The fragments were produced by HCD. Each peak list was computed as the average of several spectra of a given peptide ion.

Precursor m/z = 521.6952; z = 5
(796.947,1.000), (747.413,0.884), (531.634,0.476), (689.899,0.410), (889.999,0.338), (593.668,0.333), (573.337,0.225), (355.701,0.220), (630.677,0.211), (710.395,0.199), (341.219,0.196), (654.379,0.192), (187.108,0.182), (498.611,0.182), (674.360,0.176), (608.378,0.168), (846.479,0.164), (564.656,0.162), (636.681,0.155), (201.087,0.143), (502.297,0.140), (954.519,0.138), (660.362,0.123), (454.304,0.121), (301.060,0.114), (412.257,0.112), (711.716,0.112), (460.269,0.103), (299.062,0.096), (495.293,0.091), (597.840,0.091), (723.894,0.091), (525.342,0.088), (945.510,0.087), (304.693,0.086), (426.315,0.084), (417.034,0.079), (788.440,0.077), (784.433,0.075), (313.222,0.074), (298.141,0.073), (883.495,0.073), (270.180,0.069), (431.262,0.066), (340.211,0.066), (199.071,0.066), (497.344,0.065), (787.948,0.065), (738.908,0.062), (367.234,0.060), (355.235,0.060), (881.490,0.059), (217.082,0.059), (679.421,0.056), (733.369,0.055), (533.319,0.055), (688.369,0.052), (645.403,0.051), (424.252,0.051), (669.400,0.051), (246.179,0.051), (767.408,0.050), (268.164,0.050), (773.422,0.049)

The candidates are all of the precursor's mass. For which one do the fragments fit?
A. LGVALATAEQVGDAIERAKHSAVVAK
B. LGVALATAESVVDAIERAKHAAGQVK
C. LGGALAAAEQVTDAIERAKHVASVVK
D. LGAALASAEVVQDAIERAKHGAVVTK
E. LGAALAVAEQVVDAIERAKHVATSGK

Choice B, LGVALATAESVVDAIERAKHAAGQVK. Matched ions (b and y): 10 for A, 26 for B, 2 for C, 4 for D and 1 for E.

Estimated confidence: firm, 99%
Ions assigned: 246.18 y2, 431.26 y4, 502.30 y5, 573.34 y6, 710.40 y7, 355.70 y7^2, 533.32 y10^2, 597.84 y11^2, 654.38 y12^2, 689.90 y13^2, 460.27 y13^3, 747.41 y14^2, 498.61 y14^3, 796.95 y15^2, 531.63 y15^3, 846.48 y16^2, 564.66 y16^3, 890.00 y17^2, 593.67 y17^3, 954.52 y18^2, 636.68 y18^3, 660.36 y19^3, 270.18 b3, 341.22 b4, 454.30 b5, 525.34 b6, 787.95 y15-H2O^2, 788.44 y15-NH3^2, 881.49 y17-NH3^2, 945.51 y18-H2O^2, 608.38 b7-H2O, 679.42 b8-H2O, 313.22 a4, 497.34 a6, 187.11 SV internal, 199.07 ES-H2O internal, 201.09 AE internal, 217.08 ES internal, 355.24 VALA internal